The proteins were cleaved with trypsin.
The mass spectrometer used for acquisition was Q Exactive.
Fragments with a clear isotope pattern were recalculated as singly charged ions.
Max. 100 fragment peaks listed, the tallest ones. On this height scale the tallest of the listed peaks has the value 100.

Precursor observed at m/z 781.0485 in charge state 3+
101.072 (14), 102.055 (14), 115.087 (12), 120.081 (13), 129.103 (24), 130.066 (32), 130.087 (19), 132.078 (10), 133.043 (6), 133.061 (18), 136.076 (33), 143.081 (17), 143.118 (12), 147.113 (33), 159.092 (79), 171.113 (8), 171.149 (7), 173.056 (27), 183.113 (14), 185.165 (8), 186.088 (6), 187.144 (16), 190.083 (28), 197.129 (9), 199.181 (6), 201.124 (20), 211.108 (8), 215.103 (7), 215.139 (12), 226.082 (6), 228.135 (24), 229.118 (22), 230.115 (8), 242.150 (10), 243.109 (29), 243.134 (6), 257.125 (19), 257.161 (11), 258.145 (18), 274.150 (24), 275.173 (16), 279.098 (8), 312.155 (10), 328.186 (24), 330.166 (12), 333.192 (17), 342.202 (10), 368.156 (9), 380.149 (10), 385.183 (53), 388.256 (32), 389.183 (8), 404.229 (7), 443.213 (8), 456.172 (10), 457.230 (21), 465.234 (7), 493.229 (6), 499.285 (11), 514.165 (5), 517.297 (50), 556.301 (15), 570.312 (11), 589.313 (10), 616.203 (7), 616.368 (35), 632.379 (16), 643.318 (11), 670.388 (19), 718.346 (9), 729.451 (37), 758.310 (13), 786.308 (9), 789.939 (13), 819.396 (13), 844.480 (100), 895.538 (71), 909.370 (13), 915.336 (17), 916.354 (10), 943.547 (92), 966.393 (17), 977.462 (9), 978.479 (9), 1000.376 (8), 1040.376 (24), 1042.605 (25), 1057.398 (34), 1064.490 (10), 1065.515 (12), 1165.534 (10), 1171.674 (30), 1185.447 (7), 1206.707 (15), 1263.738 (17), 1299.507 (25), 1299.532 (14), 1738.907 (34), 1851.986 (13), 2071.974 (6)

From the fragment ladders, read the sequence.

The precursor at m/z 781.0485 with charge 3+ has a neutral mass of 2340.124 Da.

y ions read from the C-terminal end; the starting point is water plus a proton (19.018):
y1 147.113: +128.095 = K
y2 275.173: +128.060 = Q
y3 388.256: +113.083 = L/I
y4 517.297: +129.041 = E
y5 616.368: +99.071 = V
y6 729.451: +113.083 = L/I
y7 844.480: +115.029 = D
y8 943.547: +99.067 = V
y9 1042.605: +99.058 = V
Difference between MH+ and the last y ion: 1298.53 = a gap of unknown composition

b ions: N-terminus first, starting mass one proton (1.007):
b2 143.081: +142.074 = maybe A + A
b3 257.125: +114.044 = N
b4 385.183: +128.058 = Q
b(n) 1000.376: +615.193 = a gap of unknown composition
b(n) 1057.398: +57.022 = G
b(n) 1299.532: +242.134 = a gap that may be E + L/I, or K + N (this step gives no order)

These steps get as far as <142.074>NQ<615.193>G<242.134>VVDLVELQK, leaving the gaps open. Each L may be isoleucine.

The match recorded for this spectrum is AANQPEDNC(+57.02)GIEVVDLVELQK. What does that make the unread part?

Gap 142.074 -> AA (142.074)
Gap 615.193 -> PEDNC(+57.02) (615.196)
Gap 242.134 -> IE (242.127)
Total: 2340.127 Da calculated, 2340.124 Da from the precursor.

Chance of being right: 99%
Fragment assignments: 844.480 = y(7); 943.547 = y(8); 385.183 = b(4); 517.297 = y(4); 729.451 = y(6); 616.368 = y(5); 1057.398 = b(10); 147.113 = y(1); 388.256 = y(3); 1042.605 = y(9); 1040.376 = b(10)-NH3; 328.186 = internal EVV; 129.103 = y(1)-H2O; 457.230 = internal DLVE; 130.087 = y(1)-NH3; 257.125 = b(3); 258.145 = y(2)-NH3; 143.081 = b(2); 275.173 = y(2); 101.072 = Imm-Q; 1299.532 = b(12); 102.055 = Imm-E; 115.087 = a(2); 499.285 = y(4)-H2O; 257.161 = y(2)-H2O; 342.202 = internal IEV; 456.172 = internal PEDN; 368.156 = b(4)-NH3; 443.213 = internal EVVD; 1000.376 = b(9); 616.203 = internal PEDNC(+57.02); 133.043 = Imm-C(cam)